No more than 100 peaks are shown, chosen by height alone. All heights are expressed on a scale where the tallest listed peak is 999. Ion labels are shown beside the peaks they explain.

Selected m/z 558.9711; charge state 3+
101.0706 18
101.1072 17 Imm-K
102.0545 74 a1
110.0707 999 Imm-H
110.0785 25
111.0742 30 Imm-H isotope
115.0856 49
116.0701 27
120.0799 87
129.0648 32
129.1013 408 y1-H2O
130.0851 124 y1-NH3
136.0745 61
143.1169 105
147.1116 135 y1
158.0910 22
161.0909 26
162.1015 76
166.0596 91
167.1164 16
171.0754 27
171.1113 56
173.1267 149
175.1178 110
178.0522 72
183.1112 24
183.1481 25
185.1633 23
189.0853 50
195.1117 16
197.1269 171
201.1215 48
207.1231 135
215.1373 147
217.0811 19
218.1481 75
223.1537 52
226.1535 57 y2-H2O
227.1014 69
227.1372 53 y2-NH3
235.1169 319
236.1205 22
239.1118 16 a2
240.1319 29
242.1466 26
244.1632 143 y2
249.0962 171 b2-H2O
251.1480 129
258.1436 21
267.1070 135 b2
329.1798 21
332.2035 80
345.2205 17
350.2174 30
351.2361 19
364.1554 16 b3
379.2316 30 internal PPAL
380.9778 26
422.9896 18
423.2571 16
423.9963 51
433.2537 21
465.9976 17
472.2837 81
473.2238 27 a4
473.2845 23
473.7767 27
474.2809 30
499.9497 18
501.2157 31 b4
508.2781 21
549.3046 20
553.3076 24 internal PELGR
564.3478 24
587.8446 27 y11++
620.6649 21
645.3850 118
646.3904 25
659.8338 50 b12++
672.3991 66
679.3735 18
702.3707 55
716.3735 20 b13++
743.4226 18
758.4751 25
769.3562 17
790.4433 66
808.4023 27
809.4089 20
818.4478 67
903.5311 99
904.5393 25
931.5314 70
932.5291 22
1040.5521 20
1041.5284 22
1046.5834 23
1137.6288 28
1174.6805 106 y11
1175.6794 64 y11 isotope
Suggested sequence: (ac)-SHPHPELGRPPALPK (prob. 0.90)
Mods: acetylation on the N-terminus; Mass error: -5.2 ppm; Matched intensity: 42%; Bond coverage: 6 of 14; Measured neutral mass: 1673.891 Da

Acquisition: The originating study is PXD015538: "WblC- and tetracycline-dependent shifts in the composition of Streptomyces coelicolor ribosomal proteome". The sample originates from Streptomyces coelicolor A3(2). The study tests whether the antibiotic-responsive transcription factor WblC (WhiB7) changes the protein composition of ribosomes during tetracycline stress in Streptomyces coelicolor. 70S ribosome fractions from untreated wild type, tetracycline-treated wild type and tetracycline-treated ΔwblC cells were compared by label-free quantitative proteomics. The protease here was trypsin. Mass spectrometer Q Exactive, fragmentation HCD.